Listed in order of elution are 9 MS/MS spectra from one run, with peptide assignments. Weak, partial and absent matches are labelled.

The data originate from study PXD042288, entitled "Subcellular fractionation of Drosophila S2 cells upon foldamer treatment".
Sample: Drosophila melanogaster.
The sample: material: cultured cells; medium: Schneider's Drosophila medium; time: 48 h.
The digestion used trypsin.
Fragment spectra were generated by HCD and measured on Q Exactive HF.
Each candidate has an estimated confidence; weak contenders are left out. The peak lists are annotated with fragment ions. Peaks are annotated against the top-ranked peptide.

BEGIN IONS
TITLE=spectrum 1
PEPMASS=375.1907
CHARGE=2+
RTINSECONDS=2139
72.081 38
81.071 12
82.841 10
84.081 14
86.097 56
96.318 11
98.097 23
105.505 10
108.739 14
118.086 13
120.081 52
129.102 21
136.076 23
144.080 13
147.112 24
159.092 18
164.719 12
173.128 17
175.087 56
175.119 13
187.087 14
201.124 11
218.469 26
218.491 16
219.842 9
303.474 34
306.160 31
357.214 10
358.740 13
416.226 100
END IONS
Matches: no reliable match

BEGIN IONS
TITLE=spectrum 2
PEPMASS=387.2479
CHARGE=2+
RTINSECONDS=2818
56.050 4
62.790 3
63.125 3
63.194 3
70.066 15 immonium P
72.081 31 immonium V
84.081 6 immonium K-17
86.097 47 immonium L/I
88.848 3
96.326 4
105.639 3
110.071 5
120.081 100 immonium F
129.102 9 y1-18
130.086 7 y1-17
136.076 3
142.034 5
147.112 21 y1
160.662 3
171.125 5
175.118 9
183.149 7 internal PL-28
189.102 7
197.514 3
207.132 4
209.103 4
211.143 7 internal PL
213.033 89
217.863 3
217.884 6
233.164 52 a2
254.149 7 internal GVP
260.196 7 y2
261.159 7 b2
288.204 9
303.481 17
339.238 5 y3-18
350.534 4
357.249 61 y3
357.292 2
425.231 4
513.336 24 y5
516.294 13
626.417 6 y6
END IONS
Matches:
#1 FLGVPLK, probability 80%

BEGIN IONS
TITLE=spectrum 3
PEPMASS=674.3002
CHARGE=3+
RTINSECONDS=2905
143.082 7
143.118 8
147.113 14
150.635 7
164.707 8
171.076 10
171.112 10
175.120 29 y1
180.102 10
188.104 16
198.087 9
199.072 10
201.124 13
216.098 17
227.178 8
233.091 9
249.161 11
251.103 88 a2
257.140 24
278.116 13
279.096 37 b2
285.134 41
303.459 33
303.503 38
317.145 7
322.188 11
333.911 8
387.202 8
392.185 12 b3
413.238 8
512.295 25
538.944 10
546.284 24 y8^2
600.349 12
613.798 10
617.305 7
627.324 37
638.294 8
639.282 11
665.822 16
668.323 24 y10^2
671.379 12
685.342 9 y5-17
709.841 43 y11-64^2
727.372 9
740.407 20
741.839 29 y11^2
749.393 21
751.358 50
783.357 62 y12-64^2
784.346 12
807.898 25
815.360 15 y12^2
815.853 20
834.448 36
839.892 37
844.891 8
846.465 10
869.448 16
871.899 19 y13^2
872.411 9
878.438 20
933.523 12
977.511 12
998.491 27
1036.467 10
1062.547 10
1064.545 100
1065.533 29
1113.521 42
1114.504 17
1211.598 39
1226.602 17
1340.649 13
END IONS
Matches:
#1 DYLM[+15.9949]M[+15.9949]EDEFIRNQER, probability 70%
Looks chimeric with: HFSVEGQLEFR (2+, m/z 674.84): 285.134 is b2, 322.188 is y2, 749.393 is y6, 878.438 is y7, 977.511 is y8, 1064.545 is y9

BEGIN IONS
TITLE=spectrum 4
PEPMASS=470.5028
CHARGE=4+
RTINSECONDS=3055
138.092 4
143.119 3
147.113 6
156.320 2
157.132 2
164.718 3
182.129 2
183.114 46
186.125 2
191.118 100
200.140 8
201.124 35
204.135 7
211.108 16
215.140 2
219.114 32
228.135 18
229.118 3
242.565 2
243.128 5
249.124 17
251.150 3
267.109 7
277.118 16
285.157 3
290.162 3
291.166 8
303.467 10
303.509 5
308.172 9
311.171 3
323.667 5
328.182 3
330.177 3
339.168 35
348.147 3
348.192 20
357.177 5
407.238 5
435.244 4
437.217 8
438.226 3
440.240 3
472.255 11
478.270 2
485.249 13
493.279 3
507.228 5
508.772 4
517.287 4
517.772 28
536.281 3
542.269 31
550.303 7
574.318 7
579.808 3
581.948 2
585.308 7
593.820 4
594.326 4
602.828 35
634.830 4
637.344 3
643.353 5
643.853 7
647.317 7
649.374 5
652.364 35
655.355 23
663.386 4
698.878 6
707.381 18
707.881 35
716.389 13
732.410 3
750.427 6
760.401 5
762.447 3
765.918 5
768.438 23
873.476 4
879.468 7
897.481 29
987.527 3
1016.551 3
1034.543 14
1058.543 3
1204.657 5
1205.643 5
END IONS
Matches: unidentified

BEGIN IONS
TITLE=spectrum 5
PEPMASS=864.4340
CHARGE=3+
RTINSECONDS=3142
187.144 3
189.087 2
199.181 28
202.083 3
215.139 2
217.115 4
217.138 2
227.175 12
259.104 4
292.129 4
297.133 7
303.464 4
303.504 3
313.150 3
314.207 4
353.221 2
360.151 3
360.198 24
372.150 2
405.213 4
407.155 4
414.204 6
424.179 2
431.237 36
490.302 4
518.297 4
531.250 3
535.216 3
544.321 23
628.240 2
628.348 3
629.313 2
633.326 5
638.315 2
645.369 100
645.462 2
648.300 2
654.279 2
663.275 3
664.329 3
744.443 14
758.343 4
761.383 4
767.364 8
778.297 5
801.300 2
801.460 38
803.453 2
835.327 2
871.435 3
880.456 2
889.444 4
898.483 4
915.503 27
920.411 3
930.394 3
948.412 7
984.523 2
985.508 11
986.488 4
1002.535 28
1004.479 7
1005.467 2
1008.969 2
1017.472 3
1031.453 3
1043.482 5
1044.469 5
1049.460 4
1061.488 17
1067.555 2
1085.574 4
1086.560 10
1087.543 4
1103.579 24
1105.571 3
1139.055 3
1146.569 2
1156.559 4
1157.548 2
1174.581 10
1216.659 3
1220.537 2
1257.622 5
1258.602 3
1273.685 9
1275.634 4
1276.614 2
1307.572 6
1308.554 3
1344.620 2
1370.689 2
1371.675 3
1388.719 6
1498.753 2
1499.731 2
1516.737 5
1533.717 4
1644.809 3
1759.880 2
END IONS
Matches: no confident match

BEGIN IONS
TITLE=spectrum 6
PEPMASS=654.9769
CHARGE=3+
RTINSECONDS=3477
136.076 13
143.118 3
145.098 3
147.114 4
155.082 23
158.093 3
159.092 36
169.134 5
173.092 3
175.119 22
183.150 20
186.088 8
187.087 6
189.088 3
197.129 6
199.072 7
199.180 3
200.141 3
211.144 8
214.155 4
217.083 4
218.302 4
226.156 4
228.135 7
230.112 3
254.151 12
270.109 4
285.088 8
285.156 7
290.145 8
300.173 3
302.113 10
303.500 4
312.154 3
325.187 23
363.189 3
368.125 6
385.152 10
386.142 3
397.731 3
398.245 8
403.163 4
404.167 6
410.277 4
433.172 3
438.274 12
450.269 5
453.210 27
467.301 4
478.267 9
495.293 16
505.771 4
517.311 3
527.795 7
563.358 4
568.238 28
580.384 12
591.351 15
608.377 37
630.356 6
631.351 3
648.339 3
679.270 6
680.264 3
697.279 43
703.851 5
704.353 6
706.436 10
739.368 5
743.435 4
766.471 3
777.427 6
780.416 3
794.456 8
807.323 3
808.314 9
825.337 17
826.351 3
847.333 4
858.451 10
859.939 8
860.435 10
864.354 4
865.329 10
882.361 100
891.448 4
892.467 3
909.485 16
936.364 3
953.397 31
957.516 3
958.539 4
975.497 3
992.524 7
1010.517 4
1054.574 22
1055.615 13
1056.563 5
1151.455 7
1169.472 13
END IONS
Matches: unknown

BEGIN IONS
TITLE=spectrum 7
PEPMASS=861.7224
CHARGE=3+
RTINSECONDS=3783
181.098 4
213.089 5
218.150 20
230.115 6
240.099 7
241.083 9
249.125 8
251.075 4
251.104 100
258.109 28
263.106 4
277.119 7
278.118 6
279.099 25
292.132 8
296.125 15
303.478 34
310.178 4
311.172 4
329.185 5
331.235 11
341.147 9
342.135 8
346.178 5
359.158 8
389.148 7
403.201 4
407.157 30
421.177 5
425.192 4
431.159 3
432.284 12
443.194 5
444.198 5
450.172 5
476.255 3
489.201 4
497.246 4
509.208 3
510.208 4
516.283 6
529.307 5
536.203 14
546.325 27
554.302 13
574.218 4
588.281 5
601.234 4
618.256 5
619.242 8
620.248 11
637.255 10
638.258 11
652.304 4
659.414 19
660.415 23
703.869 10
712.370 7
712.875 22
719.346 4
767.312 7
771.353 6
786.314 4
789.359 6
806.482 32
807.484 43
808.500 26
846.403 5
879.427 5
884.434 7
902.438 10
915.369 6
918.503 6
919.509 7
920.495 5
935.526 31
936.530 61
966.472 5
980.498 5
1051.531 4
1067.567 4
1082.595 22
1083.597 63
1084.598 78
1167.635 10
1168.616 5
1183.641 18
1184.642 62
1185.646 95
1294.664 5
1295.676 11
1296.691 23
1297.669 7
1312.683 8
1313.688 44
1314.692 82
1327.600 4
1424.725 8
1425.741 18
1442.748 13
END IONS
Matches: no confident match

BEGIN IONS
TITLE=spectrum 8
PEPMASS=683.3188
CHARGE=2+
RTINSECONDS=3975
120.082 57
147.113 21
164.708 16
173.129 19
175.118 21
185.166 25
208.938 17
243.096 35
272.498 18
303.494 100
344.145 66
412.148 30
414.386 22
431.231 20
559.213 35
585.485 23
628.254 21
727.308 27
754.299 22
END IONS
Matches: none found

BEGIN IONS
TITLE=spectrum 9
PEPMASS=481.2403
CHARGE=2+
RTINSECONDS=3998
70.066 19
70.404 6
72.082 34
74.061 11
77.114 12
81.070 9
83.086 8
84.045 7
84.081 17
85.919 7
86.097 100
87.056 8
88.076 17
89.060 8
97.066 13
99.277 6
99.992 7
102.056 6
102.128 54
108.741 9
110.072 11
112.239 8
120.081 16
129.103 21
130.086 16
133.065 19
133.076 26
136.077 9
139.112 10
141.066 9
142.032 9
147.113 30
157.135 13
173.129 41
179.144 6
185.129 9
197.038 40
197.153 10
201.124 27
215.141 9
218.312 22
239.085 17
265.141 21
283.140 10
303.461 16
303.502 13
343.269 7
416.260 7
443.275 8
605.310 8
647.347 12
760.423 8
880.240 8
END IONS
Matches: unknown